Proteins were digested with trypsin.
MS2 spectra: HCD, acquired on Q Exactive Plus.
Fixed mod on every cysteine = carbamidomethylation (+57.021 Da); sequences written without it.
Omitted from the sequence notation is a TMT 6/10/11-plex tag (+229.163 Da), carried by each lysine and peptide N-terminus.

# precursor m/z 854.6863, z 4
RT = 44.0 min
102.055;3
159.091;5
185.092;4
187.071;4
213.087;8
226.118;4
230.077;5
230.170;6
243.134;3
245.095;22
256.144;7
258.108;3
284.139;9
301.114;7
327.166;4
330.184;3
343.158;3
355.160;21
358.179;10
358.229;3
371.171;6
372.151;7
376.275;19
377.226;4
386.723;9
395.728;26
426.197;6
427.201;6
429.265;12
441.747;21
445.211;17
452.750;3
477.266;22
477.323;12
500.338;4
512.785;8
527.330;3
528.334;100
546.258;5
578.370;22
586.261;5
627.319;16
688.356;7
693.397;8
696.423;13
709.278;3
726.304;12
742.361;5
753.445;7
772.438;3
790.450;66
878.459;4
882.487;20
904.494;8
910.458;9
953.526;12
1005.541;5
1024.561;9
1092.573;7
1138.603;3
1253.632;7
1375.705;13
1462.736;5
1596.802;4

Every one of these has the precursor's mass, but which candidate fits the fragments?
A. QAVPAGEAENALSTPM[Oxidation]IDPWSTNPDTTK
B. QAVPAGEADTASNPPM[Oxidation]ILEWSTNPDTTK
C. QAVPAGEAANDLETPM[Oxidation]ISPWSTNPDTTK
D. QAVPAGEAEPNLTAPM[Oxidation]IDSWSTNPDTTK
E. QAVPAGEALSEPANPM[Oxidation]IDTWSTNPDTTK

Answer: C
b and y ions matched: 19 for A, 17 for B, 25 for C, 17 for D and 17 for E.

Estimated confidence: near certain, 99%
Labelled peaks:
ion	m/z
E immonium	102.055
W immonium	159.091
int. SP	185.092
int. GE	187.071
int. PD	213.087
int. PAG	226.118
int. ND	230.077
cleaved tag	230.170
int. LE	243.134
int. PM[Oxidation]	245.095
int. PW-CO	256.144
int. AGE	258.108
int. PW	284.139
int. AND	301.114
int. NDL	343.158
int. PAGE	355.160
int. PM[Oxidation]I	358.179
b1	358.229
int. SPW	371.171
int. AAND	372.151
y1	376.275
y5-H2O 2+	386.723
y5 2+	395.728
int. PAGEA	426.197
b2	429.265
int. PM[Oxidation]IS	445.211
y6 2+	452.750
y2	477.323
a3	500.338
b3	528.334
y3	578.370
int. PWSTN	586.261
y10 2+	688.356
y4	693.397
b5	696.423
b6	753.445
y5-H2O	772.438
y5	790.450
y14-CH4SO 2+	878.459
b7	882.487
y6	904.494
y14 2+	910.458
b8	953.526
y7	1005.541
b9	1024.561
y8	1092.573
b10	1138.603
b11	1253.632
y10	1375.705
y11	1462.736
b14	1596.802